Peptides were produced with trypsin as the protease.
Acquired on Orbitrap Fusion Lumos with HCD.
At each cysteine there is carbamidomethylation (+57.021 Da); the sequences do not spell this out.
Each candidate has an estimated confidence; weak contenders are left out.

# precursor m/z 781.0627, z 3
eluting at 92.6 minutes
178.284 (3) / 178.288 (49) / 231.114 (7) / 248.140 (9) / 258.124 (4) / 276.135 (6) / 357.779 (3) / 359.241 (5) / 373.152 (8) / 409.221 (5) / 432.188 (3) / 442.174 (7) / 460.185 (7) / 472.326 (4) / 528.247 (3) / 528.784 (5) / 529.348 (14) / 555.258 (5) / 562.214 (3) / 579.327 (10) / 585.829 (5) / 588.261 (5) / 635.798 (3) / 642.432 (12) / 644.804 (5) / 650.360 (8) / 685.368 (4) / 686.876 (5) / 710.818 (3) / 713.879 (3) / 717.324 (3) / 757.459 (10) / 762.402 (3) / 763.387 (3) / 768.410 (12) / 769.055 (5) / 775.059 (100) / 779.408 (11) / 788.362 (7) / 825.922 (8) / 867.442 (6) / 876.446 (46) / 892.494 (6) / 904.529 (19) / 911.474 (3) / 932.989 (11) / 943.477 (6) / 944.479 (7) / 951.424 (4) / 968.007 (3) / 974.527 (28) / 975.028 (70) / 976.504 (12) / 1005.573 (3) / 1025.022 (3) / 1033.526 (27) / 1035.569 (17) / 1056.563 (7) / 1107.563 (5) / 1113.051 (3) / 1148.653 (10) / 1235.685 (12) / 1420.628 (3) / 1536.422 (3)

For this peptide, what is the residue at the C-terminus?
Arginine, R.

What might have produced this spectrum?
QFNSITDYHSLMFDLGIIAR - confident

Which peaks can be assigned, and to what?
* 248.140 = a2
* 258.124 = b2-H2O
* 276.135 = b2
* 359.241 = y3
* 373.152 = b3-NH3
* 460.185 = b4-NH3
* 472.326 = y4
* 529.348 = y5
* 588.261 = b10-H2O(2+)
* 642.432 = y6
* 644.804 = b11-H2O(2+)
* 686.876 = y12(2+)
* 710.818 = b12-NH3(2+)
* 757.459 = y7
* 768.410 = y13(2+)
* 775.059 = prec-H2O(3+)
* 788.362 = b7-H2O
* 825.922 = y14(2+)
* 867.442 = y15-H2O(2+)
* 876.446 = y15(2+)
* 904.529 = y8
* 932.989 = y16(2+)
* 951.424 = b8-H2O
* 976.504 = y17(2+)
* 1025.022 = y18-NH3(2+)
* 1033.526 = y18(2+)
* 1035.569 = y9
* 1148.653 = y10
* 1235.685 = y11
* 1420.628 = b12-NH3

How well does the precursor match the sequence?
Expected m/z 781.0597; deviation +3.8 ppm.

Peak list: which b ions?
b2.